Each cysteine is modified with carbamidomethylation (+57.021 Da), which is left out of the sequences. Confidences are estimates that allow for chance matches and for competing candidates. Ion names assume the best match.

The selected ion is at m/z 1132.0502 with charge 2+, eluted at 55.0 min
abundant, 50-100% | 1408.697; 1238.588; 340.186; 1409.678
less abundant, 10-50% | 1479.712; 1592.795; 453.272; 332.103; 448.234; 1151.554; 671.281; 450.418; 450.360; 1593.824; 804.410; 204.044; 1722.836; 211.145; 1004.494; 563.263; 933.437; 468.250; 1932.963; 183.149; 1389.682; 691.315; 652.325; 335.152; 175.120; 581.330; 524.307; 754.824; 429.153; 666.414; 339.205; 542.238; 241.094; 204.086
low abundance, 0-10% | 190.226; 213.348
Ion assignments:
175.120 → y1 +R
335.152 → y2 +C
448.234 → y3 +L
563.263 → y4 +D
691.315 → y5 +Q
804.410 → y6 +L
933.437 → y7 +E
1004.494 → y8 +A
1151.554 → y9 +F
1238.588 → y10 +S
1408.697 → y12 +GL
1479.712 → y13 +A
1592.795 → y14 +L
204.044 → b1 +[Carbamyl]-C
332.103 → b2 +Q
429.153 → b3 +P
542.238 → b4 +L
671.281 → b5 +E
183.149 → PL-CO internal
211.145 → PL internal
339.205 → QPL internal
340.186 → PLE internal
453.272 → PLEL internal
468.250 → QPLE internal
524.307 → PLELA internal
581.330 → PLELAG internal
Best match: [Carbamyl]-CQPLELAGLSFAELQDLCR - 90%
Theoretical neutral mass: 2262.0773 Da; Explained intensity: 75%; Bonds covered: 17 of 18; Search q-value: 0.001; Order taken from the database: G8-L9

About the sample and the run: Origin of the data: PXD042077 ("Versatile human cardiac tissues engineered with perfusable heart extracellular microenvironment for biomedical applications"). Origin (species): Sus scrofa domesticus. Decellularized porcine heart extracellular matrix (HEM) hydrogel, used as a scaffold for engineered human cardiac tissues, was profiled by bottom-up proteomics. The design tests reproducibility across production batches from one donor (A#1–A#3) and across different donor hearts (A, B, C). Sample details: material: decellularized heart extracellular matrix hydrogel. Cleaved with trypsin. For these measurements the instrument was Q Exactive HF and fragmentation was done by HCD.